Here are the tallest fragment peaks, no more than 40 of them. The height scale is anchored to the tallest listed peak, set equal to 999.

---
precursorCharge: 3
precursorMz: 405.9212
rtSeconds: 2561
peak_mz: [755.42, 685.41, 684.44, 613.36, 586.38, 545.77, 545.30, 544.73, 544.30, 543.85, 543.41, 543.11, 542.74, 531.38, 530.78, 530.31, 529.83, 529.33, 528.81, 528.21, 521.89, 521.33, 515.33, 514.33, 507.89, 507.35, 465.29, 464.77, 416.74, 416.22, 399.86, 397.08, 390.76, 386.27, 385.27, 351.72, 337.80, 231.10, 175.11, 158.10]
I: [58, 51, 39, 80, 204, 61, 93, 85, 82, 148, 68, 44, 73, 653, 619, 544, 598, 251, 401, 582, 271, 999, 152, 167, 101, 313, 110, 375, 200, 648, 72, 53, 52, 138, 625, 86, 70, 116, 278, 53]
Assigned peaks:
521.33	b7 2+
416.22	b5 2+
385.27	y3
464.77	b6 2+
175.11	y1
586.38	b3-NH3
514.33	y4
386.27	y3 13C
231.10	b1 2+
351.72	b4 2+
613.36	y5
755.42	y7
158.10	y1-NH3
685.41	b4-NH3
684.44	y6
Best hit: [+304.2071]-RAAVEPLR - confident, 99%
Theoretical neutral mass: 1214.7420 Da; Precursor error: -0.2 ppm; Intensity explained: 41%; Bond coverage: 7 of 7; Neutral mass: 1214.742 Da

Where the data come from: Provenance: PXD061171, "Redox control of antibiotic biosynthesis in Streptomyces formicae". Sample organism: Streptomyces formicae. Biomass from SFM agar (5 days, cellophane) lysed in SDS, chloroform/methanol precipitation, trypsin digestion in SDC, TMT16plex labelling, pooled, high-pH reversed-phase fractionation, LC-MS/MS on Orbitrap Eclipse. The sample: material: whole-cell biomass; medium: SFM agar; time: 5 days growth. Enzyme: trypsin. Instrument and fragmentation method: Orbitrap Eclipse, CID. Expect fragment mass errors of up to 0.5 m/z.